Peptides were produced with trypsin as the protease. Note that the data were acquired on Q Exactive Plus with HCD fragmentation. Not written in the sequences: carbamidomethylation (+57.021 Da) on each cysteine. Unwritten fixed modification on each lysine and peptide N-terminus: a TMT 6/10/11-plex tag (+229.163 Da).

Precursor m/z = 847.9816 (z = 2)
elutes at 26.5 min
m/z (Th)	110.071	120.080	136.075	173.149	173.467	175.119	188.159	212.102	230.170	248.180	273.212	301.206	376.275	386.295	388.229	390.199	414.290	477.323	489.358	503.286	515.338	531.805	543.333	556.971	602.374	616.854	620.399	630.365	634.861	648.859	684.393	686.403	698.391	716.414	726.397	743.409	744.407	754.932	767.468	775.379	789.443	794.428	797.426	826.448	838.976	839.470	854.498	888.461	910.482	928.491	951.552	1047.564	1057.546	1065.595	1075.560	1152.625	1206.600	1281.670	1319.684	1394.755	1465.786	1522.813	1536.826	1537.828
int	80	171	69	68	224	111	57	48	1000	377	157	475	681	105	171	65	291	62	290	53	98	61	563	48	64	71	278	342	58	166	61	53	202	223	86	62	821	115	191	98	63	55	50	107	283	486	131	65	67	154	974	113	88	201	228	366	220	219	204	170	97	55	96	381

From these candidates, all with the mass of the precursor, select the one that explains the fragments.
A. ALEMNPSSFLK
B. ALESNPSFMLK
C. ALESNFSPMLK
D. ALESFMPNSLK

B fits best.

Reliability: confident
Peaks accounted for: 120.080 -> immonium F; 212.102 -> internal NP; 230.170 -> cleaved tag; 273.212 -> a1+; 301.206 -> b1+; 376.275 -> y1+; 386.295 -> a2+; 414.290 -> b2+; 489.358 -> y2+; 515.338 -> a3+; 543.333 -> b3+; 602.374 -> a4+; 620.399 -> y3+; 630.365 -> b4+; 716.414 -> a5+; 726.397 -> b5-H2O+; 744.407 -> b5+; 767.468 -> y4+; 838.976 -> precursor-H2O++; 839.470 -> precursor-NH3++; 854.498 -> y5+; 910.482 -> b7-H2O+; 928.491 -> b7+; 951.552 -> y6+; 1047.564 -> a8+; 1057.546 -> b8-H2O+; 1065.595 -> y7+; 1075.560 -> b8+; 1152.625 -> y8+; 1206.600 -> b9+; 1281.670 -> y9+; 1319.684 -> b10+; 1394.755 -> y10+